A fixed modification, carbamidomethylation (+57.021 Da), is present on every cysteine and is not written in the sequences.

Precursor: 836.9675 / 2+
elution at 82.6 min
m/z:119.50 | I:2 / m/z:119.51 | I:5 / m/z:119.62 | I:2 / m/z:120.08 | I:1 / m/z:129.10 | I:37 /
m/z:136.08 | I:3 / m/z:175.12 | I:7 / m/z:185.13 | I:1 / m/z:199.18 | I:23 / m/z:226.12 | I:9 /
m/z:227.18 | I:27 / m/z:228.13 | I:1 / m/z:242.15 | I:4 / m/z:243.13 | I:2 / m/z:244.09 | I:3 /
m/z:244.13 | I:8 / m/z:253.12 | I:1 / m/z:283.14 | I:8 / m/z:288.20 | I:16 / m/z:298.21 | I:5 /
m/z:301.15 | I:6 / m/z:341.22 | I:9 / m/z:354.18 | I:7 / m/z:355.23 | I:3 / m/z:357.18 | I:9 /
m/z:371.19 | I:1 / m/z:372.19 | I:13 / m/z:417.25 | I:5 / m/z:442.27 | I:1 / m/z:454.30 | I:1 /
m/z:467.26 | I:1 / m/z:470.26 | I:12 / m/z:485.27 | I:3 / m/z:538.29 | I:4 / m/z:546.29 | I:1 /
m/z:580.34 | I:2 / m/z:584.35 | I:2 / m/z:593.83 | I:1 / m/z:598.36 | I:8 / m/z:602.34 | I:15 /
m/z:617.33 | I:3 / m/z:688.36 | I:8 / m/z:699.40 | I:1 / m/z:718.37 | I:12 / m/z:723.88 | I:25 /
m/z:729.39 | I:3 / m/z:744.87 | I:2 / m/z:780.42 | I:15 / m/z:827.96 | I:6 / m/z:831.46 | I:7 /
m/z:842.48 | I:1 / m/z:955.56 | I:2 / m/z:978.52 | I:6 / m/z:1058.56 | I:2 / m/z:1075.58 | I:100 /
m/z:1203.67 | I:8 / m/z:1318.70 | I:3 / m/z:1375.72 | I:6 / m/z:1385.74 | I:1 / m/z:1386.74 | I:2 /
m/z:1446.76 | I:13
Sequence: ILAGDKPFITAEELR (0.99)
Modifications: none; Theoretical neutral mass: 1671.9196 Da; Matched intensity: 79%; Stretches of unproven order: none
Interpreted peaks: 175.12 [y1], 288.20 [y2], 417.25 [y3], 546.29 [y4], 617.33 [y5], 718.37 [y6], 831.46 [y7], 978.52 [y8], 1075.58 [y9], 538.29 [y9++], 1203.67 [y10], 602.34 [y10++], 1318.70 [y11], 1375.72 [y12], 688.36 [y12++], 1446.76 [y13], 723.88 [y13++], 780.42 [y14++], 227.18 [b2], 298.21 [b3], 355.23 [b4], 470.26 [b5], 598.36 [b6], 842.48 [b8], 955.56 [b9], 1385.74 [b13], 1058.56 [y9-NH3], 593.83 [y10-NH3++], 580.34 [b6-H2O], 199.18 [a2], 442.27 [a5], 827.96 [p-H2O++], 185.13 [internal LA], 242.15 [internal LAG], 243.13 [internal EL], 244.09 [internal AGD], 244.13 [internal DK], 301.15 [internal GDK], 357.18 [internal LAGD], 372.19 [internal AGDK], 120.08 [immonium F]

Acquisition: The sample was sourced from Nematostella vectensis. Digested with trypsin. Acquisition: HCD on Q Exactive.